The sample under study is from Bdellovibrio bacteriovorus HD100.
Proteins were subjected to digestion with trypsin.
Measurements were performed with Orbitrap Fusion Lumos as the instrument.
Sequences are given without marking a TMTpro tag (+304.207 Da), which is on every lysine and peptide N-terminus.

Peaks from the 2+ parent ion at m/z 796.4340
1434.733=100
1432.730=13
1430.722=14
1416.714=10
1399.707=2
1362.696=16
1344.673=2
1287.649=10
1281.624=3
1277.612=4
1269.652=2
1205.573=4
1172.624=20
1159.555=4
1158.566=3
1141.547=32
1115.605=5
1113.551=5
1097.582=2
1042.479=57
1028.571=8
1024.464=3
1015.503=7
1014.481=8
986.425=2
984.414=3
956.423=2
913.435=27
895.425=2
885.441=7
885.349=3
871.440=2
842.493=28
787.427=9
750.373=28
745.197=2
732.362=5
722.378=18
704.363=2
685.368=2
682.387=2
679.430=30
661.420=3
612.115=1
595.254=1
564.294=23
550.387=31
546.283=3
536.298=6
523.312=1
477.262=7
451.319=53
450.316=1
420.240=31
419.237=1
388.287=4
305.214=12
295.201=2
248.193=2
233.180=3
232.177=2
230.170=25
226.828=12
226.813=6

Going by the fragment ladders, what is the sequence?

Precursor: m/z 796.4340; charge: 2+; neutral mass: 1590.853 Da.

y ions read from the C-terminal end; the starting point is water plus a proton (19.018):
y1 451.319: +432.301 = K(+304.21)
y2 550.387: +99.068 = V
y3 679.430: +129.043 = E
y4 842.493: +163.063 = Y
y5 1028.571: +186.078 = W
y6 1115.605: +87.034 = S
y7 1172.624: +57.019 = G
Last y ion to whole peptide (MH+): 419.24 = D with the terminal +304.21

b series (read from the N-terminus; start 1.007, a proton):
b1 420.240: +419.233 = D with the terminal +304.21
b2 477.262: +57.022 = G
b3 564.294: +87.032 = S
b4 750.373: +186.079 = W
b5 913.435: +163.062 = Y
b6 1042.479: +129.044 = E
b7 1141.547: +99.068 = V
MH+ minus water minus the last b ion: 432.30 = K(+304.21)

Result: DGSWYEVK, 1590.854 Da (calculated).

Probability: 99%
Peak labels:
1042.479,b6
451.319,y1
1141.547,b7
550.387,y2
420.240,b1
679.430,y3
842.493,y4
750.373,b4
913.435,b5
564.294,b3
1172.624,y7
722.378,a4
305.214,tag ion
787.427,precursor-H2O++
1014.481,a6
1028.571,y5
885.441,a5
477.262,b2
536.298,a3
1113.551,a7
732.362,b4-H2O
1115.605,y6
546.283,b3-H2O
1024.464,b6-H2O
661.420,y3-H2O
895.425,b5-H2O